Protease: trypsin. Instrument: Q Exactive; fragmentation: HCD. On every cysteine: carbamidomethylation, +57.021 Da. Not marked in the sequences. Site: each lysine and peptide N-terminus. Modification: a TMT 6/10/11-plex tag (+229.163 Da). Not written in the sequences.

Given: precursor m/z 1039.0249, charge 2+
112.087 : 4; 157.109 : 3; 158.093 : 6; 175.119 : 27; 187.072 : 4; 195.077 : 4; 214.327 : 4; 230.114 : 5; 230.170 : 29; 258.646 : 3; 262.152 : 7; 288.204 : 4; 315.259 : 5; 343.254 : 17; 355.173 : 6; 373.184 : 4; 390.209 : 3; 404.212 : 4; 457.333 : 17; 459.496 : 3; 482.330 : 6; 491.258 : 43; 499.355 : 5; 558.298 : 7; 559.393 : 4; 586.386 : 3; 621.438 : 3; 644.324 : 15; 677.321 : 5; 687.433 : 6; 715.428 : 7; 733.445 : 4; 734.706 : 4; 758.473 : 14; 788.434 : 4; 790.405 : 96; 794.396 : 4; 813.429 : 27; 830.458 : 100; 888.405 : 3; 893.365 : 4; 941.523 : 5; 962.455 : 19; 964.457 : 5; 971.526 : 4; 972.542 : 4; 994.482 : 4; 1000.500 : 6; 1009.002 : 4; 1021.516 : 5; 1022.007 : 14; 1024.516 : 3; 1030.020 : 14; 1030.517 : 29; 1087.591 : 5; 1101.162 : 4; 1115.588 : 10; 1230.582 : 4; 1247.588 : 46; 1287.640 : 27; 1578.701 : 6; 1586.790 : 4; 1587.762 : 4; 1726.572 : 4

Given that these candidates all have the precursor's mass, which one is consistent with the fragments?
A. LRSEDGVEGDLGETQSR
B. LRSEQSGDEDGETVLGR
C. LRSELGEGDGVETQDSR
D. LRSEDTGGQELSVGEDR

A

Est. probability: 0.99
Peak labels: 112.087 (immonium R-NH3), 157.109 (y1-H2O), 158.093 (y1-NH3), 175.119 (y1), 187.072 (internal EG), 230.114 (internal TQ), 230.170 (tag ion), 262.152 (y2), 315.259 (a1), 343.254 (b1), 373.184 (y3-NH3), 390.209 (y3), 482.330 (b2-NH3), 491.258 (y4), 499.355 (b2), 558.298 (b8++), 586.386 (b3), 644.324 (b10++), 677.321 (y6), 687.433 (a4), 715.428 (b4), 790.405 (y7), 813.429 (b5-NH3), 830.458 (b5), 888.405 (y8-NH3), 962.455 (y9), 1030.020 (parent-H2O++), 1030.517 (parent-NH3++), 1087.591 (a8), 1115.588 (b8), 1247.588 (y12), 1287.640 (b10), 1578.701 (y15), 1586.790 (b13)